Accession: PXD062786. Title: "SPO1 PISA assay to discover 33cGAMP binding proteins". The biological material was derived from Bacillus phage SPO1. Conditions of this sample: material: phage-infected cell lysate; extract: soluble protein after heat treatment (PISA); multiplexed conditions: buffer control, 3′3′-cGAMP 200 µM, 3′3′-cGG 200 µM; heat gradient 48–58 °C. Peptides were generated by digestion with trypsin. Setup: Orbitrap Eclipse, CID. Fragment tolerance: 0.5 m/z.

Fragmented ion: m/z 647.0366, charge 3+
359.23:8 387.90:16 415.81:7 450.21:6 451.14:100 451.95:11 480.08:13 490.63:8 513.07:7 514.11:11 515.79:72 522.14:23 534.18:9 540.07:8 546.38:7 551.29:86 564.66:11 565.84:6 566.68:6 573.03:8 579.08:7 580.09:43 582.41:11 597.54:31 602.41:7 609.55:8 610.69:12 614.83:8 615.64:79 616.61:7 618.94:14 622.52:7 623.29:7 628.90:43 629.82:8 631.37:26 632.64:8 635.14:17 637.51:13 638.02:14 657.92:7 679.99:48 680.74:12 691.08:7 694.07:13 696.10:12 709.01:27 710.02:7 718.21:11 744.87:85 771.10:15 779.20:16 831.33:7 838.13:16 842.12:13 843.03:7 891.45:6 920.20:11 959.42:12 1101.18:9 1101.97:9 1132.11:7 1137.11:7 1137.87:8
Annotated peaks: 451.14 is y1 +K(+304.21) | 580.09 is y2 +E | 709.01 is y3 +E | 838.13 is y4 +E | 490.63 is y6++ +AA | 534.18 is b2 +(+304.21)-TQ | 718.21 is b4 +AI | 831.33 is b5 +L | 959.42 is b6 +Q | 480.08 is b6++ | 515.79 is b7++ +A | 551.29 is b8++ +A | 615.64 is b9++ +E | 679.99 is b10++ +E | 744.87 is b11++ +E | 691.08 is y3-H2O | 451.95 is y1 iso1 | 710.02 is y3 iso1
Best candidate: (+304.21)-TQAILQAAEEEK(+304.21)
Estimated confidence: 99%
Mods: a TMTpro tag on the N-terminus and a TMTpro tag on K12 | Elemental formula: C72[13C]14H145N17[15N]4O28 | Theoretical neutral mass: 1938.0919 Da | Error: -2.0 ppm | Order not fixed by the main ion series: T1-Q2, A3-I4